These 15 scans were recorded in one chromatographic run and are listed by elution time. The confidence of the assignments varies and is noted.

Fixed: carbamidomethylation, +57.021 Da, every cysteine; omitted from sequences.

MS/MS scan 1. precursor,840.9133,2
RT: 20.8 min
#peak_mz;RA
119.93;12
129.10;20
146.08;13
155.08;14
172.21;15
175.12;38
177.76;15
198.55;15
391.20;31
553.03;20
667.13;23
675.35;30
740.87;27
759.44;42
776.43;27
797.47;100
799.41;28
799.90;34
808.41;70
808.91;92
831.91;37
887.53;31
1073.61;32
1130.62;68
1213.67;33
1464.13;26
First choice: EAMAM(+15.99)GADKGVLVTDR as its M+1 isotope
Confidence: 70%
Other candidates: EAM(+15.99)AMGADKGVLVTDR as its M+1 isotope [20%]
Localization is not certain.
Marked peaks for the first candidate:
p-CH4SO^2 13C: 808.91
p-CH4SO^2: 808.41
y11: 1130.62
y7: 759.44
y1: 175.12
p-NH3^2: 831.91
y10: 1073.61
y8: 887.53
y3: 391.20

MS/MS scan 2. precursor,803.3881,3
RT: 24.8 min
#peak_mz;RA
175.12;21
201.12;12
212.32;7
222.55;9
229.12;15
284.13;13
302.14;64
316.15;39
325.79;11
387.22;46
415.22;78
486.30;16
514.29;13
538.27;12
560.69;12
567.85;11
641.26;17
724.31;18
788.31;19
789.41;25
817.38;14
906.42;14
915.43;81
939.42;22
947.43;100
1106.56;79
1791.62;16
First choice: VSDLVPYADGHM(+15.99)PQGSAAYEKR as its M+1 isotope
Confidence: 75%
Other candidates: VSDLVPYADGH(+15.99)MPQGSAAYEKR as its M+1 isotope [10%]
Localization is not certain.
Marked peaks for the first candidate:
y17^2: 947.43
y17-CH4SO^2: 915.43
y10: 1106.56
b4: 415.22
b3: 302.14
a4: 387.22
internal-SDL: 316.15
y1: 175.12
internal-PYADGH: 641.26
internal-DL: 229.12
y15^2: 817.38
b5: 514.29
b3-H2O: 284.13
internal-DL-CO: 201.12

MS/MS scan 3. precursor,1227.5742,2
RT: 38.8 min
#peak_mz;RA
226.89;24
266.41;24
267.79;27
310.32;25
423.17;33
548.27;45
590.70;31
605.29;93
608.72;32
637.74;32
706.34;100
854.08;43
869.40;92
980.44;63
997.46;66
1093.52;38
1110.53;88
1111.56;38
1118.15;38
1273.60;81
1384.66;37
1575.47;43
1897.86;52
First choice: LSYQGLNM(+15.99)EQYLQYTGSDAQK as its M+1 isotope
Confidence: 90%
Marked peaks:
y7: 706.34
y6: 605.29
y8: 869.40
y10: 1110.53
y11: 1273.60
y9: 997.46
y9-NH3: 980.44
y5: 548.27
y10-NH3: 1093.52

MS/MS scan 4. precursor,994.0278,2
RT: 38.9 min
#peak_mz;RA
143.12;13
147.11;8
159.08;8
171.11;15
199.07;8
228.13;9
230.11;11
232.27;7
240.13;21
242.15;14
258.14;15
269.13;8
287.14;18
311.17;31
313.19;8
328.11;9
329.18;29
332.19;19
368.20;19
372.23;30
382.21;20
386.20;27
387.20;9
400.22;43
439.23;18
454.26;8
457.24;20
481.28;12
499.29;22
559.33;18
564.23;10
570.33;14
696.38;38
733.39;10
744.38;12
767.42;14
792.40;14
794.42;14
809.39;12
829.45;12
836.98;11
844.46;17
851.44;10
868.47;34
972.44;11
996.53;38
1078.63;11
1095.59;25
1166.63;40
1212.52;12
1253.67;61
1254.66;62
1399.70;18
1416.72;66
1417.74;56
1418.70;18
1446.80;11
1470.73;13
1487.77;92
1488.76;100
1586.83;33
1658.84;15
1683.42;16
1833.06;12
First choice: GISAAVAYSAVQTAHNINAK as its M+1 isotope
Confidence: 99%
Marked peaks:
y14 13C: 1488.76
y14: 1487.77
y13: 1416.72
y12 13C: 1254.66
y12: 1253.67
b5: 400.22
y11: 1166.63
y9: 996.53
y6: 696.38
y8: 868.47
y15: 1586.83
b4-H2O: 311.17
a5: 372.23
b4: 329.18
internal-SAVQ: 386.20
y10: 1095.59
b6: 499.29
b3-H2O: 240.13
b5-H2O: 382.21
y3: 332.19
y5: 559.33
y13-NH3: 1399.70
b2: 171.11
b3: 258.14
b7: 570.33
y7: 767.42
internal-AAV: 242.15
y14-NH3: 1470.73
a2: 143.12
b6-H2O: 481.28
y14^2: 744.38
y16^2: 829.45
internal-QT: 230.11
y8-NH3: 851.44
b8: 733.39
internal-VQ: 228.13
internal-AAVA: 313.19
y1: 147.11
internal-SA: 159.08

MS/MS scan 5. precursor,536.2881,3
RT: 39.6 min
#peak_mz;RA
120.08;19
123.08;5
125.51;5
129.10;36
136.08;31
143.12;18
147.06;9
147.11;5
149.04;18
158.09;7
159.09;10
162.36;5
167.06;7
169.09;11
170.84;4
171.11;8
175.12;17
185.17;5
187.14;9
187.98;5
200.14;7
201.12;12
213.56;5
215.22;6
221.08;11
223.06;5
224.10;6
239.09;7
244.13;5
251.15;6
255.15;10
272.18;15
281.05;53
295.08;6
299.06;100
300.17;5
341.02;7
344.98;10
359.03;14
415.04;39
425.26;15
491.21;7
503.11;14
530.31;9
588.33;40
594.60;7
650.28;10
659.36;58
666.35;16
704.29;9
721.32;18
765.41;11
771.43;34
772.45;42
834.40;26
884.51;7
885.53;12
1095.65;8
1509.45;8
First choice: KDYNEALLAYLHR as its M+1 isotope
Confidence: 99%
Marked peaks:
y5: 659.36
y6: 772.45
y4: 588.33
imm Y: 136.08
b7: 834.40
b6: 721.32
y1: 175.12
y3: 425.26
y7: 885.53
b5: 650.28
b6-NH3: 704.29
y1-NH3: 158.09
b2: 244.13

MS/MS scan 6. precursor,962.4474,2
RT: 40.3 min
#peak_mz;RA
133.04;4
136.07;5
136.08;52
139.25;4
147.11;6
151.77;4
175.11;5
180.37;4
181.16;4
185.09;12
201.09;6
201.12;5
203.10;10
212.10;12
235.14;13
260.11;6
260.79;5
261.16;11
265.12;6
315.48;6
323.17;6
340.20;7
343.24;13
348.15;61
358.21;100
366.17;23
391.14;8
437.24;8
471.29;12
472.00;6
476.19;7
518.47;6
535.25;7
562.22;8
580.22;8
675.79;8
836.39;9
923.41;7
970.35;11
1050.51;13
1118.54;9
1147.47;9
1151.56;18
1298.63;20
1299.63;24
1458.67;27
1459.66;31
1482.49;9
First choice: TTYVCFTEYDATIPNK as its M+1 isotope
Confidence: 99%
Marked peaks:
y3: 358.21
b3-H2O: 348.15
imm Y: 136.08
y11 13C: 1299.63
b3: 366.17
y11: 1298.63
y10: 1151.56
y9: 1050.51
b2-H2O: 185.09
internal-PN: 212.10
y4: 471.29
y2: 261.16
b2: 203.10
b9-H2O: 1147.47
y3-H2O: 340.20
y1: 147.11
internal-VC: 260.11
internal-TY: 265.12
a2: 175.11
imm C(cam): 133.04

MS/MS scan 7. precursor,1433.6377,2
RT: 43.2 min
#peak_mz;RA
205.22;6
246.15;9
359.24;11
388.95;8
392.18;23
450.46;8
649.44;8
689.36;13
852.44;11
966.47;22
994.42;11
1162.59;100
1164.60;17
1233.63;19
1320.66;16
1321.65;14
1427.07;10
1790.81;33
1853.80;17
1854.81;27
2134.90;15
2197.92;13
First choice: LYDYLNDNPECM(+15.99)SAPVNYTNDIAR as its M+2 isotope
Confidence: 60%
Other candidates: LYDYLNDNP(+15.99)ECMSAPVNYTNDIAR as its M+2 isotope [20%]; LYDYLNDN(+0.98)PECM(+15.99)SAPVNYTNDIAR as its M+1 isotope [10%]
Marked peaks for the first candidate:
y10: 1162.59
y16 13C: 1854.81
b3: 392.18
y8: 966.47
y11: 1233.63
y16: 1853.80
y12: 1320.66
y6: 689.36
y3: 359.24
y7: 852.44
b8-NH3: 994.42
y2: 246.15

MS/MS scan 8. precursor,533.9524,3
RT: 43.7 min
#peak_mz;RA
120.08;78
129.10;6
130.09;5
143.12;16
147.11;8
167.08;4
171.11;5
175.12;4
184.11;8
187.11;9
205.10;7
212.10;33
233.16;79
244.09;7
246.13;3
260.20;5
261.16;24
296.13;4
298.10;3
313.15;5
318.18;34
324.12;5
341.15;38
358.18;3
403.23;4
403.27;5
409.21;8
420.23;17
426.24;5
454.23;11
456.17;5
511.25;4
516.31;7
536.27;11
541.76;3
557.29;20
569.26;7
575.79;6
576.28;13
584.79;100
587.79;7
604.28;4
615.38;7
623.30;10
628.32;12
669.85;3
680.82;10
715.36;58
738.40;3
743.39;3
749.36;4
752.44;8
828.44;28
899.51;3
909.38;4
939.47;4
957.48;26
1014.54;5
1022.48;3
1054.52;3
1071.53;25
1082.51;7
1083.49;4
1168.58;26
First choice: LFGLPNEISAHCLK as its M+1 isotope
Confidence: 99%
Marked peaks:
y10^2: 584.79
a2: 233.16
imm F: 120.08
y6: 715.36
internal-PNE: 341.15
b3: 318.18
internal-PN: 212.10
y7: 828.44
y8: 957.48
y10: 1168.58
y9: 1071.53
b2: 261.16
y4: 557.29
y3: 420.23
internal-GL-CO: 143.12
y10-NH3^2: 576.28
y5: 628.32
y9^2: 536.27
internal-LPNE: 454.23
y1: 147.11
internal-PN-CO: 184.11
internal-FG: 205.10
internal-NE: 244.09
y1-H2O: 129.10
y10-H2O^2: 575.79
internal-SAHC: 456.17
y2: 260.20
internal-GL: 171.11
y1-NH3: 130.09
y8-H2O: 939.47
internal-SAH: 296.13
internal-HC: 298.10
y6^2: 358.18

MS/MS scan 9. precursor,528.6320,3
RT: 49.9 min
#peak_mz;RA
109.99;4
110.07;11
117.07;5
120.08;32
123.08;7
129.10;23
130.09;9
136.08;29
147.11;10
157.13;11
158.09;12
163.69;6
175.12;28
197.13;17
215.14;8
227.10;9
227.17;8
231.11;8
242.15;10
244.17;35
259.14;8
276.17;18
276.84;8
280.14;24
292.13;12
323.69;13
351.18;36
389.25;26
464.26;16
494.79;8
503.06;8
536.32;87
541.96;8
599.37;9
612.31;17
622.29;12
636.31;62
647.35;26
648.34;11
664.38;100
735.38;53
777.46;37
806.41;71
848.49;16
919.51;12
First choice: AAHAIGDVALQFLTR as its M+1 isotope
Confidence: 99%
Marked peaks:
y5: 664.38
y4: 536.32
b9: 806.41
b7: 636.31
b8: 735.38
y6: 777.46
b4: 351.18
imm F: 120.08
y1: 175.12
y3: 389.25
y5-NH3: 647.35
b3: 280.14
y2: 276.17
internal-LT-H2O: 197.13
b5: 464.26
y7: 848.49
y5-H2O^2: 323.69
y1-NH3: 158.09
imm H: 110.07
internal-LQ: 242.15
internal-LT: 215.14
y2-NH3: 259.14

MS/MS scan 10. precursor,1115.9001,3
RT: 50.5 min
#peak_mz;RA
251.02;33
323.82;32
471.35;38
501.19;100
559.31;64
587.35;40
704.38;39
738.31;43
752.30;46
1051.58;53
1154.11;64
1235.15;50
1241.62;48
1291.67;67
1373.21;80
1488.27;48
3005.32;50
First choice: DQQEVYNYGQSLPIKEDIFDKFKPESVK as its M+1 isotope
Confidence: 60%
Marked peaks:
b4: 501.19
y23^2: 1373.21
y22^2: 1291.67
y5: 559.31
y18-H2O^2: 1051.58

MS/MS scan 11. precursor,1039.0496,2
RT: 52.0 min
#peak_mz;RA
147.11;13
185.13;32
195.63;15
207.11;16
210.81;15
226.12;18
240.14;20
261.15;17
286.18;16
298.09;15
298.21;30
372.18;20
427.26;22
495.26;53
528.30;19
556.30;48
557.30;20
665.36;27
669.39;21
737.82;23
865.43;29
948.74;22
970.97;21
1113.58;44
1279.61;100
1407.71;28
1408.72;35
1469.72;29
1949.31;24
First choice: ALLEEIKGELDAEGIAYNK as its M+1 isotope
Confidence: 99%
Marked peaks:
y12: 1279.61
y4: 495.26
b5: 556.30
y13 13C: 1408.72
b2: 185.13
b3: 298.21
y8: 865.43
y13: 1407.71
y6: 665.36
b4: 427.26
b6: 669.39
internal-LEE: 372.18
a5: 528.30
y2: 261.15
y1: 147.11

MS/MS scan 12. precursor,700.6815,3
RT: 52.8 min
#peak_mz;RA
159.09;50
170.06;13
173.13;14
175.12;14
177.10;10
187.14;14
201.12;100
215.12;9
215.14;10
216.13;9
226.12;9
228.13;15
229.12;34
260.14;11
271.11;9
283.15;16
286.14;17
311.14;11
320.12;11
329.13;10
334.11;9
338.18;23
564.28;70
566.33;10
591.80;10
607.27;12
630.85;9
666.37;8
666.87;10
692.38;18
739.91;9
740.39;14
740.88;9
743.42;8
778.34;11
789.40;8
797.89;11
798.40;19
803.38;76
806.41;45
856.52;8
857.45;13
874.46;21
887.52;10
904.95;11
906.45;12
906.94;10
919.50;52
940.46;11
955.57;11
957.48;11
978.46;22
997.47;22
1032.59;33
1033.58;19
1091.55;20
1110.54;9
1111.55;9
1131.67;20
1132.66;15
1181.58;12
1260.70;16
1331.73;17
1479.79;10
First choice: WTGEM(+15.99)FAEVLLNKPEYR as its M+1 isotope
Confidence: 99%
Marked peaks:
y4: 564.28
y7: 919.50
imm W: 159.09
y6: 806.41
y8: 1032.59
y2: 338.18
y15-CH4SO^2: 874.46
y9: 1131.67
y5: 692.38
y11: 1331.73
y10: 1260.70
y1: 175.12
y15^2: 906.45
a2: 260.14
y9^2: 566.33
y11^2 13C: 666.87
y12^2: 739.91
internal-GEM(+15.99): 334.11
y10^2: 630.85
y6-NH3: 789.40
y11^2: 666.37

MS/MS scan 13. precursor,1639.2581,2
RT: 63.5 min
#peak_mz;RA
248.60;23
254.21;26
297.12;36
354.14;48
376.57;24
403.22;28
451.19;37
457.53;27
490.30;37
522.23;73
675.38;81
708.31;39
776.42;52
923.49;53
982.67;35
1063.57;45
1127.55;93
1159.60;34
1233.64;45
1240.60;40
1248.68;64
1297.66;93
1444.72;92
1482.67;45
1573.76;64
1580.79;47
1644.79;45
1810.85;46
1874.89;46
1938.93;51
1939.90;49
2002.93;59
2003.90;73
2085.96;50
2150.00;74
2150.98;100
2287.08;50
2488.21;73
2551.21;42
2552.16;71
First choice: EGQGPAWSNSLFEDN(+0.98)AEFGLGM(+15.99)FTGQTTLR
Confidence: 45%
Other candidates: EGQGPAWSNSLFEDNAEFGLGM(+15.99)FTGQTTLR as its M+1 isotope [40%]
A deamidated peptide is hard to tell from a heavier isotope of the unmodified one.
Marked peaks for the first candidate:
y19: 2150.98
y12: 1297.66
y10: 1127.55
y13: 1444.72
y6: 675.38
y18: 2003.90
b6-H2O: 522.23
y23: 2552.16
y14: 1573.76
y8: 923.49
y7: 776.42
y21-CH4SO: 2287.08
y18-CH4SO: 1939.90
b4-H2O: 354.14
y17-CH4SO: 1810.85
y17: 1874.89
y15: 1644.79
b7-H2O: 708.31
y4: 490.30
b5-H2O: 451.19
b3-H2O: 297.12

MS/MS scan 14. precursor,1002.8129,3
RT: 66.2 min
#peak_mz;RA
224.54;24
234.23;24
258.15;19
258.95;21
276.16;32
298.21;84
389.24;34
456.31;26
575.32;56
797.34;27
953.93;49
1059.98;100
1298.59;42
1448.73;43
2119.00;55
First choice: AIIIDTM(+15.99)IPDCHYGGLTDEVAEWLEK as its M+1 isotope
Confidence: 60%
Marked peaks:
y18^2: 1059.98
b3: 298.21
y4: 575.32
y16^2: 953.93
y3: 389.24
y2: 276.16
y2-H2O: 258.15

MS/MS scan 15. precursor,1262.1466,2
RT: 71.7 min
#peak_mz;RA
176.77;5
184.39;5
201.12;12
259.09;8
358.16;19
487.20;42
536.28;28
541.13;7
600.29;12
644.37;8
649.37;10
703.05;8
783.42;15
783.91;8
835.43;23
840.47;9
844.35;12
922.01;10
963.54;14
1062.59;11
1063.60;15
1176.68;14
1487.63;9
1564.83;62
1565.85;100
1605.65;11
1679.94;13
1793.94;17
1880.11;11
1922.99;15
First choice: DLEEIEDLPYELVKGELPTYR as its M+2 isotope
Confidence: 99%
Marked peaks:
y13 13C: 1565.85
y13: 1564.83
b4: 487.20
y4: 536.28
y7: 835.43
b3: 358.16
y9 13C: 1063.60
b5: 600.29
b7: 844.35
a2: 201.12
y9: 1062.59
y5: 649.37
internal-EE: 259.09

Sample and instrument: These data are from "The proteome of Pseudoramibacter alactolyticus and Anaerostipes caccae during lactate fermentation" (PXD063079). Species in the dataset: Anaerostipes caccae and Pseudoramibacter alactolyticus. Conditions of this sample: material: cells; time: mid-exponential phase. Digestion protease: trypsin. Instrument used: Q Exactive. Fragmentation used: HCD.